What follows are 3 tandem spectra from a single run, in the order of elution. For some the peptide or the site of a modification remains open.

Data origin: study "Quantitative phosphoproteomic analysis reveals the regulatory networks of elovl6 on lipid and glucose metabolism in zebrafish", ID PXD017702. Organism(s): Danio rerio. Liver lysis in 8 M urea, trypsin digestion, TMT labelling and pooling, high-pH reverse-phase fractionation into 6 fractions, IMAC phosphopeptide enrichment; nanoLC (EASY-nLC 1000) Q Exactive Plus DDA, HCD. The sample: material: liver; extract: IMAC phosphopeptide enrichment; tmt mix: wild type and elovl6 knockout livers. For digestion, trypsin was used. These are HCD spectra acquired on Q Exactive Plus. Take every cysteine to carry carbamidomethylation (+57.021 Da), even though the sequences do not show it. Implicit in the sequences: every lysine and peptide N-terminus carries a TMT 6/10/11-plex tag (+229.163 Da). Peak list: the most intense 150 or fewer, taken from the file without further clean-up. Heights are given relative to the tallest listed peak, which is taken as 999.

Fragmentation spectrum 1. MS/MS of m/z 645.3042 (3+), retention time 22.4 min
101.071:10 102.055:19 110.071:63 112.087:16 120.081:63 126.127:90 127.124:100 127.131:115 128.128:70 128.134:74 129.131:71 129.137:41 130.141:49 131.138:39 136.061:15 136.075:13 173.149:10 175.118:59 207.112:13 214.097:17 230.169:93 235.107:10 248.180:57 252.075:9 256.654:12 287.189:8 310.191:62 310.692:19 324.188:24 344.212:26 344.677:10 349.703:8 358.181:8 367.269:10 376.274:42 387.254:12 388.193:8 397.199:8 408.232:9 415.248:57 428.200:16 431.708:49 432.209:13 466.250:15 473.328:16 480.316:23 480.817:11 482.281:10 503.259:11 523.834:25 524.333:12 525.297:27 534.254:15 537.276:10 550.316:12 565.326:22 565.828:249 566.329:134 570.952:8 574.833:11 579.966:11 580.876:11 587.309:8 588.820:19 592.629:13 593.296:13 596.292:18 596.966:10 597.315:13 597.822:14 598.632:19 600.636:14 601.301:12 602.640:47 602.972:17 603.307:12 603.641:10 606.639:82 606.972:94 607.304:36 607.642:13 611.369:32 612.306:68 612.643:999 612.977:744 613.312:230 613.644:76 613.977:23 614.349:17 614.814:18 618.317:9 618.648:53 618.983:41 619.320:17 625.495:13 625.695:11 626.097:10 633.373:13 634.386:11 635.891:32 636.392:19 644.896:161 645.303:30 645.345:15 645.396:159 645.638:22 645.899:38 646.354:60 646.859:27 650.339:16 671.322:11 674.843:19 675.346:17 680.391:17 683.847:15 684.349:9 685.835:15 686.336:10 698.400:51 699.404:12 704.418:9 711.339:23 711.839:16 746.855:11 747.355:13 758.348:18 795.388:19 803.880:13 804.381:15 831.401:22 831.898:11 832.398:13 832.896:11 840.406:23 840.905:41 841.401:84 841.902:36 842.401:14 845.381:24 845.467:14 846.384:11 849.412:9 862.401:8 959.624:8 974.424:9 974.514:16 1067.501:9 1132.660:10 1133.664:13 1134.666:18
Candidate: not identified

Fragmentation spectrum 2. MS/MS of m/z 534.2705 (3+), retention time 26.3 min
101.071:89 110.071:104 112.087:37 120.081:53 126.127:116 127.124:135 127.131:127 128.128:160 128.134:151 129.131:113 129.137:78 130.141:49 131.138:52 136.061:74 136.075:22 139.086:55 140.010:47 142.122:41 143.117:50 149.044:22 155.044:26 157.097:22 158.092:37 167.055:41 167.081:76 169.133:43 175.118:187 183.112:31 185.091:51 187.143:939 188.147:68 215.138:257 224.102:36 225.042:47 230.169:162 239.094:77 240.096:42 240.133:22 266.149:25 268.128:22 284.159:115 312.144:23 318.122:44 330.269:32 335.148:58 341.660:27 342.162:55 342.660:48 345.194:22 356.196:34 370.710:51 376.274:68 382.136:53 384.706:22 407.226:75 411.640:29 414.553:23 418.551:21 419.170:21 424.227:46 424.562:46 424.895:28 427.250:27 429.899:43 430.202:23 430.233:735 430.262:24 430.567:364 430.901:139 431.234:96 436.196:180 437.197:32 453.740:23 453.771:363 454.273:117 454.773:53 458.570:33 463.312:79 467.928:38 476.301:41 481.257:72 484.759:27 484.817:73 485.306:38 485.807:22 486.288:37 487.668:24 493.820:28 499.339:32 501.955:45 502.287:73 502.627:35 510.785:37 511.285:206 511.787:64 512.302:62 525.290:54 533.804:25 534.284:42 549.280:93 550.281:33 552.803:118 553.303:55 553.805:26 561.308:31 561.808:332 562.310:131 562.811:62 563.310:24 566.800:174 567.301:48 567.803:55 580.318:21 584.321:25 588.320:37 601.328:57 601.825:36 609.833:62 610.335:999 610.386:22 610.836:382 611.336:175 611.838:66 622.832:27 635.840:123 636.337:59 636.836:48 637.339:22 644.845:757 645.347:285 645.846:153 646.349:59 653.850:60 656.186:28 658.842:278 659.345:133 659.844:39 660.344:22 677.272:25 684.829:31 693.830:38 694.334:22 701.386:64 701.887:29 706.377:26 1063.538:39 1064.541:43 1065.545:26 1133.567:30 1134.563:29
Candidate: no reliable match

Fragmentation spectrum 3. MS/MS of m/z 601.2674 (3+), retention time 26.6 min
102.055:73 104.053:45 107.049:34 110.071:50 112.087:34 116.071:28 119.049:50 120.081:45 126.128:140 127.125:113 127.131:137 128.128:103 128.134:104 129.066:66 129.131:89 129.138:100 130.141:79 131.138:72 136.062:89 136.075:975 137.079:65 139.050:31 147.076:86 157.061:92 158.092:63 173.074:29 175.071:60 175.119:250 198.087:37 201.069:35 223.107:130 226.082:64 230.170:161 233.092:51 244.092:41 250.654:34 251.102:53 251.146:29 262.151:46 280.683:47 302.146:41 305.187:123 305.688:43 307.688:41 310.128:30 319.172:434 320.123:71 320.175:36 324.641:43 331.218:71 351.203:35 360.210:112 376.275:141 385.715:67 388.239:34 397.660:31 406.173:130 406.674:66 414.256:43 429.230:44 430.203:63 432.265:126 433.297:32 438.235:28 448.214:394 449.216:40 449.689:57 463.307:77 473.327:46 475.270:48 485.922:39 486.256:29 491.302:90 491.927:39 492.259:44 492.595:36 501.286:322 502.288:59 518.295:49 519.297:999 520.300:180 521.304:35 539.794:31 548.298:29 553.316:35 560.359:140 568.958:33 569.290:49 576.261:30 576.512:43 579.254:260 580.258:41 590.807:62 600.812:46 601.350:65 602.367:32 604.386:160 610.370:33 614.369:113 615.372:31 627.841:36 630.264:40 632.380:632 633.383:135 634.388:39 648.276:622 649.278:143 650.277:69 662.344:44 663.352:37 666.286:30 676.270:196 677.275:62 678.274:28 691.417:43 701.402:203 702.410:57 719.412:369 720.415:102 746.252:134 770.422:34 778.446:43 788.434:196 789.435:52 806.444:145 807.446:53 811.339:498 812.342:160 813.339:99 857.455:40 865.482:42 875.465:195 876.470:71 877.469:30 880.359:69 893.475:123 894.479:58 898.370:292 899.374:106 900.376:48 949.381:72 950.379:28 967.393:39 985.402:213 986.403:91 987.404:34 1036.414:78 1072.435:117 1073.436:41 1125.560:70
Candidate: TTSLSSSYS[Phospho]MEGSR - 0.99
Fragment assignments: 102.06 Imm-E; 104.05 Imm-M; 112.09 Imm-R-NH3; 126.13 reporter; 127.13 reporter; 127.13 reporter; 128.13 reporter; 128.13 reporter; 129.13 reporter; 129.14 reporter; 130.14 reporter; 131.14 reporter; 136.08 Imm-Y; 137.08 Imm-Y+i; 147.08 internal SS-CO; 157.06 internal SS-H2O; 158.09 y1-NH3; 175.07 internal SS; 175.12 y1; 223.11 internal SY-CO; 230.17 cleaved tag; 233.09 internal SY-H2O; 251.10 internal SY; 262.15 y2; 302.15 y3-NH3; 319.17 y3; 320.18 y3+i; 324.64 y6-H3PO4²⁺; 331.22 b1; 406.17 y7-H3PO4²⁺; 406.67 y7-H3PO4²⁺+i; 414.26 b2-H2O; 430.20 y4-H2O; 432.27 b2; 448.21 y4; 449.22 y4+i; 449.69 y8-H3PO4²⁺; 491.30 a3; 501.29 b3-H2O; 502.29 b3-H2O+i; 519.30 b3; 520.30 b3+i; 521.30 b3+2i; 579.25 y5; 580.26 y5+i; 604.39 a4; 614.37 b4-H2O; 615.37 b4-H2O+i; 632.38 b4; 633.38 b4+i; 634.39 b4+2i; 648.28 y6-H3PO4; 649.28 y6-H3PO4+i; 650.28 y6-H3PO4+2i; 691.42 a5; 701.40 b5-H2O; 702.41 b5-H2O+i; 719.41 b5; 720.42 b5+i; 746.25 y6; 778.45 a6; 788.43 b6-H2O; 789.44 b6-H2O+i; 806.44 b6; 807.45 b6+i; 811.34 y7-H3PO4; 812.34 y7-H3PO4+i; 813.34 y7-H3PO4+2i; 865.48 a7; 875.47 b7-H2O; 876.47 b7-H2O+i; 877.47 b7-H2O+2i; 893.48 b7; 894.48 b7+i; 898.37 y8-H3PO4; 899.37 y8-H3PO4+i; 900.38 y8-H3PO4+2i; 985.40 y9-H3PO4; 986.40 y9-H3PO4+i; 987.40 y9-H3PO4+2i; 1072.44 y10-H3PO4; 1073.44 y10-H3PO4+i; 1125.56 b9-H3PO4